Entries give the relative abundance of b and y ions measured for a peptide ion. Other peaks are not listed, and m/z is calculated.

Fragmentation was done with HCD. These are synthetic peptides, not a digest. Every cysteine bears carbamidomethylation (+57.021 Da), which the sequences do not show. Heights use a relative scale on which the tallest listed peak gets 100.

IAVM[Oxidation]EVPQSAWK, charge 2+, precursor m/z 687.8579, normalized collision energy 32
147.113 20 y1
185.128 34 b2
284.197 10 b3
333.192 13 y2
408.224 2 y7²⁺
431.232 7 b4
491.261 9 y4
546.263 12 y9²⁺
560.275 7 b5
595.797 3 y10²⁺
619.320 5 y5
659.343 7 b6
716.373 100 y6
815.441 17 y7
944.484 25 y8
1091.519 16 y9
1190.587 3 y10
1261.625 3 y11

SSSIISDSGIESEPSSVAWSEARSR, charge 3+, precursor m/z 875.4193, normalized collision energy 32
175.071 5 b2
175.119 7 y1
262.103 9 b3
262.151 2 y2
375.187 17 b4
446.225 2 y7²⁺
481.744 1 y8²⁺
488.271 4 b5
489.289 7 y4
575.304 2 b6
666.836 32 y12²⁺
731.358 4 y13²⁺
774.874 23 y14²⁺
834.384 2 b9
839.395 26 y15²⁺
891.443 3 y7
895.937 8 y16²⁺
924.448 27 y17²⁺
962.480 2 y8
967.964 58 y18²⁺
1025.477 26 y19²⁺
1068.993 100 y20²⁺
1125.535 53 y21²⁺
1148.581 1 y10
1182.077 4 y22²⁺
1225.593 3 y23²⁺
1332.666 5 y12

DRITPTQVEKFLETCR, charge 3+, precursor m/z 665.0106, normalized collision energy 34
175.119 24 y1
272.135 7 b2
292.164 2 b5²⁺
335.150 6 y2
342.687 9 b6²⁺
385.219 4 b3
406.717 7 b7²⁺
436.197 26 y3
456.251 6 b8²⁺
477.247 22 y7²⁺
486.267 43 b4
541.769 6 y8²⁺
565.240 44 y4
591.303 6 y9²⁺
655.332 4 y10²⁺
658.354 22 b11²⁺
678.324 72 y5
684.367 30 b6
714.896 6 b12²⁺
754.382 9 y12²⁺
779.417 2 b13²⁺
804.906 4 y13²⁺
812.426 57 b7
825.392 100 y6
861.448 4 y14²⁺
911.495 20 b8
953.487 31 y7
1040.537 30 b9
1082.530 24 y8
1168.632 4 b10
1181.598 7 y9

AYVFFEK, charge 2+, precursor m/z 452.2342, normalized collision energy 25
147.113 3 y1
235.108 38 b2
276.155 7 y2
334.176 5 b3
335.184 3 y5²⁺
416.716 3 y6²⁺
423.224 13 y3
570.292 44 y4
669.361 100 y5
832.424 11 y6

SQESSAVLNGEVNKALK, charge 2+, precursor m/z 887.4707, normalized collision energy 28
147.113 11 y1
216.098 44 b2
260.197 11 y2
331.234 11 y3
345.140 33 b3
590.242 22 b6
689.310 22 b7
715.404 22 y14²⁺
779.925 33 y15²⁺
802.394 11 b8
858.504 33 y8
972.547 78 y9
1085.631 100 y10
1184.700 44 y11
1255.737 22 y12
1342.769 22 y13
1429.801 11 y14

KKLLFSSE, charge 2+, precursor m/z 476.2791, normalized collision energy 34
148.060 100 y1
235.092 83 y2
242.186 2 b4²⁺
257.197 15 b2
322.124 14 y3
359.237 1 b6²⁺
370.281 13 b3
402.753 2 b7²⁺
469.193 5 y4
483.365 15 b4
630.434 21 b5
717.466 16 b6
804.498 7 b7
823.456 7 y7

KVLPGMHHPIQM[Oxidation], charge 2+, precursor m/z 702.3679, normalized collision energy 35
166.053 75 y1
228.171 21 b2
294.112 44 y2
341.255 73 b3
407.196 8 y3
450.747 6 b8²⁺
499.274 6 b9²⁺
504.249 76 y4
532.244 100 y9²⁺
555.816 6 b10²⁺
588.786 17 y10²⁺
619.845 10 b11²⁺
626.369 3 b6
641.308 27 y5
763.428 19 b7
778.366 11 y6
900.487 33 b8
909.407 3 y7
966.428 13 y8
997.540 5 b9
1063.481 81 y9
1110.624 13 b10
1176.565 13 y10

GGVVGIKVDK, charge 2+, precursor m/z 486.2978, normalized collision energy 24
147.113 16 y1
214.119 67 b3
262.140 8 y2
313.187 22 b4
330.208 3 y6²⁺
361.208 7 y3
370.208 7 b5
379.742 67 y7²⁺
429.276 22 y8²⁺
457.787 11 y9²⁺
483.293 6 b6
489.303 13 y4
602.387 11 y5
659.409 100 y6
710.456 5 b8
758.477 47 y7
825.483 16 b9

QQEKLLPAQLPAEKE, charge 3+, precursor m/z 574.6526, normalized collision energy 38
148.060 8 y1
257.124 5 b2
276.155 40 y2
287.148 28 y5²⁺
314.177 2 b5²⁺
386.167 4 b3
405.198 17 y3
454.764 5 b8²⁺
476.235 16 y4
491.764 3 y9²⁺
514.262 3 b4
573.288 100 y5
627.346 5 b5
686.372 16 y6
740.430 9 b6
814.430 3 y7
885.468 5 y8
908.520 4 b8
982.520 8 y9
1036.579 2 b9

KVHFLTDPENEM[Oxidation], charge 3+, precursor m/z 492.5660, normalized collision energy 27
166.053 100 y1
228.171 2 b2
256.653 2 b4²⁺
295.096 8 y2
313.195 14 b5²⁺
363.719 11 b6²⁺
365.230 18 b3
409.139 4 y3
421.232 53 b7²⁺
469.758 16 b8²⁺
512.298 15 b4
534.280 35 b9²⁺
591.301 34 b10²⁺
625.382 14 b5
635.234 10 y5
655.822 27 b11²⁺
726.430 8 b6
841.457 51 b7
851.309 2 y7
1067.552 14 b9
1181.595 3 b10

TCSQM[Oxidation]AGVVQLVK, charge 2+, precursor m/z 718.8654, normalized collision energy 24
147.113 38 y1
246.181 23 y2
262.086 100 b2
349.118 17 b3
359.265 25 y3
477.176 19 b4
480.781 4 y9²⁺
487.324 40 y4
544.810 10 y10²⁺
586.392 39 y5
588.326 26 y11²⁺
624.212 19 b5
668.342 24 y12²⁺
685.461 9 y6
695.249 15 b6
742.482 66 y7
752.270 3 b7
813.519 56 y8
851.339 16 b8
950.407 14 b9
960.555 54 y9
1078.466 8 b10
1088.613 18 y10
1175.645 93 y11
1191.550 10 b11
1290.618 11 b12